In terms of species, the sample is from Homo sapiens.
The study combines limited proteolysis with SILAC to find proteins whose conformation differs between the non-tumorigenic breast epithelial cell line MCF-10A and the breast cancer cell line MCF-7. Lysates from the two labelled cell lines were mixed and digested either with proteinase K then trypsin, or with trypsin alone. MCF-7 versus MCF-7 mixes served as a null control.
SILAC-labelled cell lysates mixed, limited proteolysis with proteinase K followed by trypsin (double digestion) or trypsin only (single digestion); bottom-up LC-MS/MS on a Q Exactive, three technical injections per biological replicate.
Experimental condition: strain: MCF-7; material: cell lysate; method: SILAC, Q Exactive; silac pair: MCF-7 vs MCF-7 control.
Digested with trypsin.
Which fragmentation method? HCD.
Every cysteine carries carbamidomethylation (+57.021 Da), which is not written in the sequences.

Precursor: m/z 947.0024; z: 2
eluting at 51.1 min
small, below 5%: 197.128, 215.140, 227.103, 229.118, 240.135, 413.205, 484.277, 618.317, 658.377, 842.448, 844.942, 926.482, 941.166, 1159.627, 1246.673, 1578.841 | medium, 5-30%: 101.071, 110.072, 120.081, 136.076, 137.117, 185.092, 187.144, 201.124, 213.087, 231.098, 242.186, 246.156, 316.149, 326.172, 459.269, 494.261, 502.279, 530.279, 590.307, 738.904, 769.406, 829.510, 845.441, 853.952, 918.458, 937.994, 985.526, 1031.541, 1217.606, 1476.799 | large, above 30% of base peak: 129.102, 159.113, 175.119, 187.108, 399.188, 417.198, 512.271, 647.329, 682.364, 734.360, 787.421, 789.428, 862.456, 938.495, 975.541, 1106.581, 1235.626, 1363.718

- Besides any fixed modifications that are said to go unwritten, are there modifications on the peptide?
  No.

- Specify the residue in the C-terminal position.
  Arginine, written R.

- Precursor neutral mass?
  Computed: 1891.990 Da. Method: (m/z − 1.00728) × 2.

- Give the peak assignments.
  175.119  y(1) +R
246.156  y(2) +A
459.269  y(4) +NV
590.307  y(5) +M
647.329  y(6) +G
734.360  y(7) +S
862.456  y(8) +K
975.541  y(9) +I
1106.581  y(10) +M
1235.626  y(11) +E
618.317  y(11)++
1363.718  y(12) +K
682.364  y(12)++
1476.799  y(13) +L
738.904  y(13)++
789.428  y(14)++ +T
853.952  y(15)++ +E
187.108  b(2) +SV
316.149  b(3) +E
417.198  b(4) +T
530.279  b(5) +L
658.377  b(6) +K
787.421  b(7) +E
918.458  b(8) +M
1031.541  b(9) +I
1159.627  b(10) +K
1246.673  b(11) +S
1217.606  y(11)-H2O
844.942  y(15)-H2O++
399.188  b(4)-H2O
512.271  b(5)-H2O
769.406  b(7)-H2O
159.113  a(2)
937.994  p-H2O++
938.495  p-NH3++
187.144  TL-CO internal
197.128  TL-H2O internal
201.124  VE-CO internal
213.087  ET-H2O internal
215.140  TL internal
229.118  VE internal
231.098  ET internal
242.186  LK internal

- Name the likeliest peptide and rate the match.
  #1 SVETLKEMIKSGMNVAR (high)

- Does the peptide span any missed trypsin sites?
  Yes, 2; the enzyme did not cut after K6 and K10.

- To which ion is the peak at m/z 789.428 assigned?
  The peak at m/z 789.428 is the ion y(14)++, which here means the last 14 residues (TLKEMIKSGMNVAR), charge 2+.

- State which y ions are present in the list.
  y1, y2, y4, y5, y6, y7, y8, y9, y10, y11, y12, y13, y14 and y15.